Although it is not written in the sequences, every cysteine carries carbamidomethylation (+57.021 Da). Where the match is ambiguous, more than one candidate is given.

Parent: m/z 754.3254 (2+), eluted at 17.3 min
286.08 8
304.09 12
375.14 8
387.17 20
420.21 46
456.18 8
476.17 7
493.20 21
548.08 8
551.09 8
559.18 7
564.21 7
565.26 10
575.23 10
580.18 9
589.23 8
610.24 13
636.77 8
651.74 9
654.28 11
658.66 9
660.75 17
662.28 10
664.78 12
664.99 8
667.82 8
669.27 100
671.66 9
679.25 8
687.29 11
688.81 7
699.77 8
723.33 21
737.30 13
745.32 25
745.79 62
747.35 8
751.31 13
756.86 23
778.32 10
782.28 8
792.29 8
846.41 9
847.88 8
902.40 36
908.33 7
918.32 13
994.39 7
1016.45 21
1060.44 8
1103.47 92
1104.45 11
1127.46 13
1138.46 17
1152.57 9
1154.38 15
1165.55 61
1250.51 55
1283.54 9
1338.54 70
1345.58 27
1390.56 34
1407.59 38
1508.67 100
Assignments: y4 420.21, y8 902.40, y9 +N 1016.45, y10 +S 1103.47, y11 +M[Oxidation] 1250.51, y12++ +S 669.27, b8 778.32, y5-H2O 565.26, y12-NH3++ 660.75, y13-H2O 1390.56, b4-H2O 387.17, b6-NH3 589.23, b9-NH3 908.33, b11-H2O 1127.46, prec-H2O++ 745.32
Putative peptide: VASM[Oxidation]SNGDFYGSEK (prob. 99%)
Modified residues: oxidation on M4
Share of listed intensity explained: 38%
Neutral mass: 1506.636 Da
Stretches of unproven order: V1-A2, G7-D8, F9-Y10, G11-K14

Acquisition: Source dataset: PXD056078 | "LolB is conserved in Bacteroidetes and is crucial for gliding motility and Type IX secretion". The sample analysed here came from Flavobacterium johnsoniae. Proteins were digested with trypsin. Spectra from timsTOF Pro.